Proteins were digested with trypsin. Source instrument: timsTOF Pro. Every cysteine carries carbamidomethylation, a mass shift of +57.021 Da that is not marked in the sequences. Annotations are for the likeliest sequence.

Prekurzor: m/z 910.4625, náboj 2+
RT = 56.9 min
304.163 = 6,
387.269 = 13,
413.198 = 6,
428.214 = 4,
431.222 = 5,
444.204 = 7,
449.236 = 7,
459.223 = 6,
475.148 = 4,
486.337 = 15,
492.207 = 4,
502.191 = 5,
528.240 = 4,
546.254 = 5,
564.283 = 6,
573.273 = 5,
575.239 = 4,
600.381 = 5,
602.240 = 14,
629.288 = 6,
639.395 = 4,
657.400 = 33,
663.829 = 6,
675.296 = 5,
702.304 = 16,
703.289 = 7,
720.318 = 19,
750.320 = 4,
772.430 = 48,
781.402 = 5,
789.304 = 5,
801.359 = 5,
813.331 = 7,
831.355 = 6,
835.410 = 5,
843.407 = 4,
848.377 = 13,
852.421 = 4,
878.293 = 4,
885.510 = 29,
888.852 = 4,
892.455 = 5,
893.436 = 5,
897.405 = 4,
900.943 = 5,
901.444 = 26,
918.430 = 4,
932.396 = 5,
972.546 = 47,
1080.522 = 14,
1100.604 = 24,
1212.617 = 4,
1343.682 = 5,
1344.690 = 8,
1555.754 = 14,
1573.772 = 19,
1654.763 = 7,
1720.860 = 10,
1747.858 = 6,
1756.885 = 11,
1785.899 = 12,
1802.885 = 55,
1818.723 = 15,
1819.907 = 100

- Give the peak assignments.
  387.269: y3
459.223: b4-18
486.337: y4
492.207: int. FTEN
573.273: b5-18
600.381: y5
657.400: y6
663.829: y12-17^2
702.304: b6-18
703.289: b6-17
720.318: b6
772.430: y7
831.355: b7-17
848.377: b7
852.421: y15-17^2
885.510: y8
901.444: precursor-18^2
972.546: y9
1100.604: y10
1212.617: y11-17
1343.682: y12
1344.690: y12 iso1
1555.754: y14-18
1573.772: y14
1720.860: y15
1819.907: precursor

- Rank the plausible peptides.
  VFTENEQSLDGNVIVR
Confidence: firm

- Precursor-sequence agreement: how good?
  The calculated m/z is 910.4629, so the error is -0.4 ppm.

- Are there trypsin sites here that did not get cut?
  No, none.

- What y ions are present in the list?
  y3, y4, y5, y6, y7, y8, y9, y10, y12, y14 and y15.

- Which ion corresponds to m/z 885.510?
  mz=885.510; ion=y8; description=the last 8 residues (LDGNVIVR), charge 1+